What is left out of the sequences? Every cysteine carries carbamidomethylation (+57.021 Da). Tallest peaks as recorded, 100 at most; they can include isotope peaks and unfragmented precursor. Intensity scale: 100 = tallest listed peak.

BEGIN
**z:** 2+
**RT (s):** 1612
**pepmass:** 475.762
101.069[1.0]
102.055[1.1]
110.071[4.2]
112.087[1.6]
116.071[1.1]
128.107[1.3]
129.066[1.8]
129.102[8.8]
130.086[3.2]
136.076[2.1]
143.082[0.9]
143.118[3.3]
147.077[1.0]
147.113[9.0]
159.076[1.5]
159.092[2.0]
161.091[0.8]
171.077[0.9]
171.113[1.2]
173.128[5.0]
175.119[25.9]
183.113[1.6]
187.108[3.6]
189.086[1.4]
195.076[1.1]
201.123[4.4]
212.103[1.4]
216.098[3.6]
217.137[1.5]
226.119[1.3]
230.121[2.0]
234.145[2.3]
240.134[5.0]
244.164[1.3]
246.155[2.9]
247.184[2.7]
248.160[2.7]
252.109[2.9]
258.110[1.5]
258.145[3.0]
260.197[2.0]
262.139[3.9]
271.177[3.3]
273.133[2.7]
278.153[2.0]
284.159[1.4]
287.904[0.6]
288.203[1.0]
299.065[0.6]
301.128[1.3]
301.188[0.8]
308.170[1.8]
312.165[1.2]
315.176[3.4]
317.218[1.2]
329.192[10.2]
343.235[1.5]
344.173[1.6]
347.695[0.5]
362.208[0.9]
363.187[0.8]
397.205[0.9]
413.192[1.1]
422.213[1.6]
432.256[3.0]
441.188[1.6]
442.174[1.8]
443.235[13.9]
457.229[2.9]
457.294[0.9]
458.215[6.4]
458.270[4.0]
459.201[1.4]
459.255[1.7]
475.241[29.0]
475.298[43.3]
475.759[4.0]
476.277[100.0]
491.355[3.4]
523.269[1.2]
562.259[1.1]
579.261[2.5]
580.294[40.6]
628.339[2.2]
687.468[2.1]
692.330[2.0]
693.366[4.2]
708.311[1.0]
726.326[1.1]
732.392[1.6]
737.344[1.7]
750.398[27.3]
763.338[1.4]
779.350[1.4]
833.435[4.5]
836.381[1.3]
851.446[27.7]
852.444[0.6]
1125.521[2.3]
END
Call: VTGIHNPGR, 99%
Theoretical neutral mass: 949.5094 Da | Bonds covered: 7 of 8 | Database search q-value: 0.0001 | Residues the ladder does not order: P7-G8
Fragment annotation: 110.071 imm. H | 112.087 imm. R-NH3 | 143.118 int GI-CO | 159.076 int TG | 171.113 int GI | 173.128 a(2) | 175.119 y(1) | 183.113 b(2)-H2O | 201.123 b(2) | 212.103 int NP | 240.134 b(3)-H2O | 252.109 int HN | 258.145 b(3) | 308.170 int GIH | 312.165 y(3)-NH3 | 329.192 y(3) | 422.213 int GIHN | 443.235 y(4) | 475.759 prec++ | 580.294 y(5) | 750.398 y(7) | 833.435 y(8)-H2O | 851.446 y(8) | 852.444 y(8) isotope

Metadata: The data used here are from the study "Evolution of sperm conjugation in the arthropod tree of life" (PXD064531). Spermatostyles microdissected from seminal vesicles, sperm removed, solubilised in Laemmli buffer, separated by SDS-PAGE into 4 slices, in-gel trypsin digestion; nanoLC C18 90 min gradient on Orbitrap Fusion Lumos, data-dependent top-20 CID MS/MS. Conditions of this sample: organism: Cuerna striata; material: spermatostyles (pooled from several males); extract: SDS-PAGE gel slice, in-gel tryptic digest; fraction: gel slice 2. Digestion: trypsin. What were the spectra measured on? Orbitrap Fusion Lumos.